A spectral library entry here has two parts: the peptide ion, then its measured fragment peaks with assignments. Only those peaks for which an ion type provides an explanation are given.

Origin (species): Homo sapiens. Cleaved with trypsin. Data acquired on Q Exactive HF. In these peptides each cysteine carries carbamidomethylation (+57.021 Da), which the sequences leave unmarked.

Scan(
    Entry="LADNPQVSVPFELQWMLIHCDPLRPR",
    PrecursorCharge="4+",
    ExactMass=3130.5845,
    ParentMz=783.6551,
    x=np.array([157.13,159.09,185.13,217.13,226.12,245.13,272.17,319.71,325.19,374.17,414.20,525.76,582.32,621.39,622.27,638.41,638.84,639.31,704.37,797.41,861.45,906.48,917.99,982.52,1050.51,1056.05,1104.56,1197.60]),
    ab=np.array([0.19,0.22,0.22,0.37,0.53,0.29,0.26,0.22,0.28,0.29,0.10,0.16,0.15,0.11,0.11,1.00,0.15,0.11,0.37,0.63,0.21,0.16,0.26,0.28,0.09,0.27,0.89,0.19]),
    label=["a2","immonium W","b2","internal PF-CO","internal PQ","internal PF","y2","y5^2","internal PQV","internal PFE","b4","y8^2","y9^2","y5-NH3","b6-NH3","y5","y10^2","b6","y11^2","y12^2","y13^2","b9-H2O","y14^2","y15^2","y8","y16^2","y17^2","y19^2"]
)
ID confidence: 99%

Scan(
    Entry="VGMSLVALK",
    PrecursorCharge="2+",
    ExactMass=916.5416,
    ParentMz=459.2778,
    x=np.array([147.11,157.10,258.09,260.20,276.10,300.19,331.23,371.23,430.30,543.39,630.41,761.45,818.48]),
    ab=np.array([0.91,0.47,0.13,0.44,0.14,0.13,0.43,0.29,0.27,0.19,0.58,0.36,1.00]),
    label=["y1","b2","internal GMS-H2O","y2","internal GMS","internal SLV","y3","internal SLVA","y4","y5","y6","y7","y8"]
)
ID confidence: 99%